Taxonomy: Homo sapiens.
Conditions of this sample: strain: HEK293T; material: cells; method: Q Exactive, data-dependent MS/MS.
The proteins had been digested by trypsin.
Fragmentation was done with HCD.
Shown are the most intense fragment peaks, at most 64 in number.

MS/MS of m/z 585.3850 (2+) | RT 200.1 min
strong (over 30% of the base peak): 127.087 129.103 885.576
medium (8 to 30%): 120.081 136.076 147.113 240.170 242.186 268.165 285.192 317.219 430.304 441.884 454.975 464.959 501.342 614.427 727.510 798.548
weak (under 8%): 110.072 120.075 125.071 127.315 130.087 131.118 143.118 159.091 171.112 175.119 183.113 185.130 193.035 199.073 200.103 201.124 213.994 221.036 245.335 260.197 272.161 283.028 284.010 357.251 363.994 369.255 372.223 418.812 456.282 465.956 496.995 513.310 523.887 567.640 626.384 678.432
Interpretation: (+43.01)-LKSALLALGLK
Posterior probability: 95%
Precursor mass error: +0.9 ppm
Explained intensity: 63%
Cleavages seen: 9 of 10
Source protein: Splicing factor 3A subunit 3 (SF3A3, Q12874)
Protein positions: 263-273
Neutral mass: 1168.755 Da
Stretches of unproven order: L1-K2
Fragment annotation:
y(9)	885.576
a(1)	129.103
b(2)	285.192
b(2)-NH3	268.165
y(6)	614.427
y(5)	501.342
y(7)	727.510
y(8)	798.548
y(4)	430.304
y(3)	317.219
y(1)	147.113
y(2)-H2O	242.186
int SAL	272.161
y(1)-NH3	130.087
int LG-CO	143.118
y(2)	260.197
b(3)	372.223
int AL	185.130
int LG	171.112